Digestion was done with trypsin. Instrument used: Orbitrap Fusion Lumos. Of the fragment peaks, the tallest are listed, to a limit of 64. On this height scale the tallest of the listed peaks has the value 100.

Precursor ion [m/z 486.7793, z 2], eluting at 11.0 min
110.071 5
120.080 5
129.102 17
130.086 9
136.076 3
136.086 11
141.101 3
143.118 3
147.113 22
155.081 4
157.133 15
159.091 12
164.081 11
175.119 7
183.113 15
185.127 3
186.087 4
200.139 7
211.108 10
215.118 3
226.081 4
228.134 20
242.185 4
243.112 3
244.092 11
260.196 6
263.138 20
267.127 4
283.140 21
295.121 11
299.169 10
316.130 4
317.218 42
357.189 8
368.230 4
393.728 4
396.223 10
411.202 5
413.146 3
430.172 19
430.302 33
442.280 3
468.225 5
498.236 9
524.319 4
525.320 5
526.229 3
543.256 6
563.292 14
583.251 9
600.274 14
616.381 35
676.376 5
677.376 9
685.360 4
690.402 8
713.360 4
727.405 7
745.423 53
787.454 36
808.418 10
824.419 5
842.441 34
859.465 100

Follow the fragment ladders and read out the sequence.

For precursor m/z 486.7793 and charge 2+: neutral mass 971.544 Da.

y fragments, read from the C-terminus, starting with one water and one proton (19.018):
y1 147.113: +128.095 = K
y2 260.196: +113.083 = L/I
y3 317.218: +57.022 = G
y4 430.302: +113.084 = L/I
y5 616.381: +186.079 = W
y6 745.423: +129.042 = E
y7 859.465: +114.042 = N
From the last y ion to the whole peptide (MH+): 113.09 = L/I

b series, N-terminal residue first, counted from a proton (1.007):
b2 228.134: +227.127 = a gap, perhaps A + R, or L/I + N, or Q + V
b4 543.256: +315.122 = a gap, perhaps E + W
b6 713.360: +170.104 = a gap, perhaps A + V, or G + L/I
Last b ion to MH+ minus water: 241.18 = a gap, perhaps K + L/I

The spectrum is assigned to INEWLGIK, calculated mass 971.544 Da. The mass differences alone cannot distinguish L from I.

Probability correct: 0.99
Identified fragments: 129.102 [y1-H2O], 130.086 [y1-NH3], 147.113 [y1], 159.091 [imm(W)], 200.139 [a2], 211.108 [b2-NH3], 226.081 [int(NE-H2O)], 228.134 [b2], 242.185 [y2-H2O], 244.092 [int(NE)], 260.196 [y2], 316.130 [int(EW)], 317.218 [y3], 357.189 [int(WLG)], 430.172 [int(NEW)], 430.302 [y4], 526.229 [b4-NH3], 543.256 [b4], 616.381 [y5], 713.360 [b6], 745.423 [y6], 842.441 [y7-NH3], 859.465 [y7]